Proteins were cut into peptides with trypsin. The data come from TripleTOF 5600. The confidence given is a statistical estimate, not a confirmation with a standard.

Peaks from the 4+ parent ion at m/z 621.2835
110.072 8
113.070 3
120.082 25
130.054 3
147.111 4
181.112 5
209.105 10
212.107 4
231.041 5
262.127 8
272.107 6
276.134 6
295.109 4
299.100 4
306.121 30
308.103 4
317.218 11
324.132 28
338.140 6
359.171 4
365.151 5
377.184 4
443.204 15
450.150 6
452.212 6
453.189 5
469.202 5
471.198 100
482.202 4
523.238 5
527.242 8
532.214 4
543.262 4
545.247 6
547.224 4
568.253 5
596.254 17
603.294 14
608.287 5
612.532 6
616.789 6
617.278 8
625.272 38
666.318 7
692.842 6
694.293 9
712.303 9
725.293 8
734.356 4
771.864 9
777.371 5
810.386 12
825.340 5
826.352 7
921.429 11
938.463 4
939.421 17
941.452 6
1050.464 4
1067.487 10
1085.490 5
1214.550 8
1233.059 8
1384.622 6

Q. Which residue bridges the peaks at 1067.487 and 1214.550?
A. The two peaks differ by 147.063; this matches phenylalanine (F), residue mass 147.068.

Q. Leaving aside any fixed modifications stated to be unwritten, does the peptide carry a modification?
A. Yes, the peptide has glutathionylation on C18.

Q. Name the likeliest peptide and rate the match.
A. HADFPGSNNGTGLFQTIC(+305.07)GLK (probable)

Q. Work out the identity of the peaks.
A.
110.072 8 Imm-H
113.070 3 ?
120.082 25 Imm-F
130.054 3 ?
147.111 4 y_1
181.112 5 ?
209.105 10 b_2
212.107 4 ?
231.041 5 ?
262.127 8 ?
272.107 6 ?
276.134 6 internal FQ
295.109 4 ?
299.100 4 ?
306.121 30 b_3-H2O
308.103 4 ?
317.218 11 y_3
324.132 28 b_3
338.140 6 ?
359.171 4 internal FQT-H2O
365.151 5 ?
377.184 4 internal FQT
443.204 15 a_4
450.150 6 ?
452.212 6 ?
453.189 5 b_4-H2O
469.202 5 ?
471.198 100 b_4
482.202 4 ?
523.238 5 ?
527.242 8 ?
532.214 4 ?
543.262 4 ?
545.247 6 ?
547.224 4 ?
568.253 5 b_5
596.254 17 ?
603.294 14 ?
608.287 5 ?
612.532 6 ?
616.789 6 parent-H2O(4+)
617.278 8 ?
625.272 38 b_6
666.318 7 ?
692.842 6 y_10(2+)
694.293 9 b_7-H2O
712.303 9 b_7
725.293 8 y_4
734.356 4 y_11-H2O(2+)
771.864 9 y_12(2+)
777.371 5 ?
810.386 12 ?
825.340 5 ?
826.352 7 b_8
921.429 11 y_6-H2O
938.463 4 ?
939.421 17 y_6
941.452 6 ?
1050.464 4 y_7-NH3
1067.487 10 y_7
1085.490 5 ?
1214.550 8 y_8
1233.059 8 ?
1384.622 6 ?

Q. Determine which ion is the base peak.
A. m/z 471.198, ion b_4, the first 4 residues (HADF), charge 1+.

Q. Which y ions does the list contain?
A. y1, y3, y4, y6, y7, y8, y10 and y12.